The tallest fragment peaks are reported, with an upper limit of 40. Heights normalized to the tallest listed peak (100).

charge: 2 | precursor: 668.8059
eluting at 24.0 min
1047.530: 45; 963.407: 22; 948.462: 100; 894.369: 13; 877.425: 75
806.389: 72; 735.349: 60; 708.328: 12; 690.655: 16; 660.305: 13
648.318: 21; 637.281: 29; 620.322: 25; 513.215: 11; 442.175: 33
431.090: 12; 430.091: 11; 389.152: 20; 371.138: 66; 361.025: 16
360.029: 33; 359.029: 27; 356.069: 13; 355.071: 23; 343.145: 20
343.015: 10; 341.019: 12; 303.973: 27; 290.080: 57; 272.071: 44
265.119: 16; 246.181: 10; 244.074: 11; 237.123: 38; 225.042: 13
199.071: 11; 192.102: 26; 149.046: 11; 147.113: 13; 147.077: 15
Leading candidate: EC(+57.02)VAAASGSEEVK (prob. 99%)
Mods: carbamidomethylation on C2
Theoretical neutral mass: 1335.5976 Da
Mass error: -0.3 ppm
Explained intensity: 57%
Bonds covered: 8 of 12
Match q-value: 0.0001
Source protein: Kinectin 1 (KTN1, A0AAA9SFW6)
Residues: 1104-1116
Taxon: Bos taurus
Labelled peaks:
1047.530: 45 y11; 963.407: 22 ?; 948.462: 100 y10; 894.369: 13 ?; 877.425: 75 y9
806.389: 72 y8; 735.349: 60 y7; 708.328: 12 ?; 690.655: 16 ?; 660.305: 13 ?
648.318: 21 y6; 637.281: 29 ?; 620.322: 25 ?; 513.215: 11 b5-H2O; 442.175: 33 b4-H2O
431.090: 12 ?; 430.091: 11 ?; 389.152: 20 b3; 371.138: 66 b3-H2O; 361.025: 16 ?
360.029: 33 ?; 359.029: 27 ?; 356.069: 13 ?; 355.071: 23 ?; 343.145: 20 ?
343.015: 10 ?; 341.019: 12 ?; 303.973: 27 ?; 290.080: 57 b2; 272.071: 44 b2-H2O
265.119: 16 ?; 246.181: 10 y2; 244.074: 11 ?; 237.123: 38 ?; 225.042: 13 ?
199.071: 11 ?; 192.102: 26 ?; 149.046: 11 ?; 147.113: 13 y1; 147.077: 15 ?

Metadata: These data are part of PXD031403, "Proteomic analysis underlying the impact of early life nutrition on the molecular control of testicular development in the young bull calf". The origin of the sample is Bos taurus. The sample: material: testes parenchyma. The digest was prepared with trypsin. Note that the data were acquired on Q Exactive with HCD fragmentation.